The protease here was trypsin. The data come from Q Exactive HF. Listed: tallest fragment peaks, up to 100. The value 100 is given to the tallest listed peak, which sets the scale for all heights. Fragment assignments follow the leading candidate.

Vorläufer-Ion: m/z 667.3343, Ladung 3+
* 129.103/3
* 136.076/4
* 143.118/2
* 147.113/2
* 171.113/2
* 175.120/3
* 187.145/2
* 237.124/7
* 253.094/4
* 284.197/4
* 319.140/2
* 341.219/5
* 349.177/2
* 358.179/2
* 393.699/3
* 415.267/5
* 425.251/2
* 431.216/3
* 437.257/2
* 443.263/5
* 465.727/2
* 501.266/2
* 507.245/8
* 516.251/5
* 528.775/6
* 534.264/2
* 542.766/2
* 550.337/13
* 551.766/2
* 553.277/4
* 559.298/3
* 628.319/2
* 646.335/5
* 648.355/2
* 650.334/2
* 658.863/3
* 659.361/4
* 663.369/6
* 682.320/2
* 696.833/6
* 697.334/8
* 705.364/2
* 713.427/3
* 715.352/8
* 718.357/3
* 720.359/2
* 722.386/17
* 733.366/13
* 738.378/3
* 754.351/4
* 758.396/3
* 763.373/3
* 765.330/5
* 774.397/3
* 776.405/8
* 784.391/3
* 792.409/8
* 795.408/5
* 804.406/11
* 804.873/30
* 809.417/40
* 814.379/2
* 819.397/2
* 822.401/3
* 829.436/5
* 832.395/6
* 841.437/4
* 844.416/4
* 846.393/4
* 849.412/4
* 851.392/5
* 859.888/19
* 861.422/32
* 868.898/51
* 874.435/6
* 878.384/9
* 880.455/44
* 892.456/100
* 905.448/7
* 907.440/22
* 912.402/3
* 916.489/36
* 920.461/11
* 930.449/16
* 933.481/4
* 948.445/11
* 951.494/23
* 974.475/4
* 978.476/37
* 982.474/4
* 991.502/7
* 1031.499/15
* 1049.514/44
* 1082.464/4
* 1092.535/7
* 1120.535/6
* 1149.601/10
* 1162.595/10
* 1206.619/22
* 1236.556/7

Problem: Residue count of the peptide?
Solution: A total of 20 residues.

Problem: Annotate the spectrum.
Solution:
175.120	y1 +R
437.257	y3 +YV
550.337	y4 +I
722.386	y6 +GD
809.417	y7 +S
880.455	y8 +A
951.494	y9 +A
559.298	b5
646.335	b6 +S
733.366	b7 +S
804.406	b8 +A
861.422	b9 +G
431.216	b9^2
948.445	b10 +S
1049.514	b11 +T
1120.535	b12 +A
705.364	y6-17
933.481	y9-18
628.319	b6-18
715.352	b7-18
358.179	b7-18^2
393.699	b8-18^2
930.449	b10-18
465.727	b10-18^2
1031.499	b11-18
516.251	b11-18^2
551.766	b12-18^2
776.405	a8
920.461	a10
136.076	immonium Y

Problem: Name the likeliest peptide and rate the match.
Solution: RPFSASSAGSTAASGDIYVR, near certain, 99%
Looks chimeric with: GILAADESTGSIAK, 2+, precursor 666.86. Ions: y1 147.113, b2 171.113, b3 284.197, y7 663.369, y8 792.409, y9 907.440, y10 978.476, y12 1162.595